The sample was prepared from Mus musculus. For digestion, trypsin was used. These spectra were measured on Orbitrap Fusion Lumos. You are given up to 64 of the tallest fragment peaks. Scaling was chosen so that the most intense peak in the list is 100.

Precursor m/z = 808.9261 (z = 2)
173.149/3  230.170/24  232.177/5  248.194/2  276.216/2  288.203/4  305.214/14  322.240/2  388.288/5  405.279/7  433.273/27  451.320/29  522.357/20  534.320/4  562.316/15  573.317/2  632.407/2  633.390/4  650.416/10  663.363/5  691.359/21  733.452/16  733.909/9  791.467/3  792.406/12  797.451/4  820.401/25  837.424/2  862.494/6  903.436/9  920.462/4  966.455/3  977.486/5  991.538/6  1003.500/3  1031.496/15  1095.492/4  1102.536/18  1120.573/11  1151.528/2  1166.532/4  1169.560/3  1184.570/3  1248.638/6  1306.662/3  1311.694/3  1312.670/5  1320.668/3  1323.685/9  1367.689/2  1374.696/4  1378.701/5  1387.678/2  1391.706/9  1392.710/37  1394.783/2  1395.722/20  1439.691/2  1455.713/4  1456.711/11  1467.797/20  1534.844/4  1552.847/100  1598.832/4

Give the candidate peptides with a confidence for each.
[TMTpro]-QEEEM[Oxidation]QAK[TMTpro]
ID confidence: secure

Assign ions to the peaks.
intact tag 305.214
a(1) 405.279
b(1) 433.273
y(1) 451.320
y(2) 522.357
a(2) 534.320
b(2) 562.316
y(3)-H2O 632.407
y(3)-NH3 633.390
y(3) 650.416
a(3) 663.363
b(3) 691.359
y(4)-CH4SO 733.452
a(4) 792.406
y(4) 797.451
b(4) 820.401
y(5)-CH4SO 862.494
b(5)-CH4SO 903.436
y(6)-CH4SO 991.538
b(6)-CH4SO 1031.496
b(6) 1095.492
b(7)-CH4SO 1102.536
y(7)-CH4SO 1120.573
b(7) 1166.532
y(7) 1184.570

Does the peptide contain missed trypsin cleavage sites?
No missed cleavages.

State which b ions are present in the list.
b1, b2, b3, b4, b6 and b7.

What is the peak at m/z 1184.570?
m/z: 1184.570 | Ion: y(7) | Description: the last 7 residues (EEEMQAK), charge 1+

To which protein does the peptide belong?
Myosin-11 (Myh11, O08638), residues 850 to 857.